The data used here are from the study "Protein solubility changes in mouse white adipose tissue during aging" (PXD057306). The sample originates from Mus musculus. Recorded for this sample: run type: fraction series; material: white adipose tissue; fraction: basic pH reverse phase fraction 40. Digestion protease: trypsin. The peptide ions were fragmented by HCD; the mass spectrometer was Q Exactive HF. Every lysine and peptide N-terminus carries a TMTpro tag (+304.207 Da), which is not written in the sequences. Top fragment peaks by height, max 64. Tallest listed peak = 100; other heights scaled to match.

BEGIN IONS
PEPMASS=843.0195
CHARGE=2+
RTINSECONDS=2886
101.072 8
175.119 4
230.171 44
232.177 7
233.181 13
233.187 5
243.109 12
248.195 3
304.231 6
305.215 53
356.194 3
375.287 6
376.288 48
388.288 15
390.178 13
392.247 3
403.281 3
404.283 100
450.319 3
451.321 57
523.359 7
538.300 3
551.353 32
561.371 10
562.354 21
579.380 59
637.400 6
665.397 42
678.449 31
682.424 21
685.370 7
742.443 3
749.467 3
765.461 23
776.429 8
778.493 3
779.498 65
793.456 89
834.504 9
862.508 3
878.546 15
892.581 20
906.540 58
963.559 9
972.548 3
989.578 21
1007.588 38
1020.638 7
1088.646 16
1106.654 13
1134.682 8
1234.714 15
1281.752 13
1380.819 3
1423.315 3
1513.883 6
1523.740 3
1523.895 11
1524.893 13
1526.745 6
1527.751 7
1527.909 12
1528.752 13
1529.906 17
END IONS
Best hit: VFNQITVQK
Certainty: 0.99
Other contenders: none in contention
Modifications: only the fixed ones
Theoretical neutral mass: 1684.0169 Da
Precursor error: +4.5 ppm
Intensity explained: 78%
From protein: Epidermal growth factor receptor kinase substrate 8 (Eps8, Q08509)
Position in protein: 772-780
Protein's organism: Mus musculus
Neutral mass: 1684.024 Da
Residues the ladder does not order: none
Peaks accounted for: {"b1": 404.28, "b4": 793.46, "y4": 779.50, "y2": 579.38, "b5": 906.54, "y1": 451.32, "intact tag": 305.22, "a1": 376.29, "b3": 665.40, "b6": 1007.59, "b2": 551.35, "y3": 678.45, "a4": 765.46, "y2-NH3": 562.35, "b6-H2O": 989.58, "y5": 892.58, "b7-H2O": 1088.65, "a5": 878.55, "b8": 1234.71, "internal FNQ": 390.18, "y8": 1281.75, "b7": 1106.65, "internal NQ": 243.11, "y2-H2O": 561.37, "precursor-NH3^2+": 834.50, "y7": 1134.68, "b4-NH3": 776.43, "imm. Q": 101.07, "a2": 523.36, "y6": 1020.64, "a3": 637.40, "internal NQI": 356.19}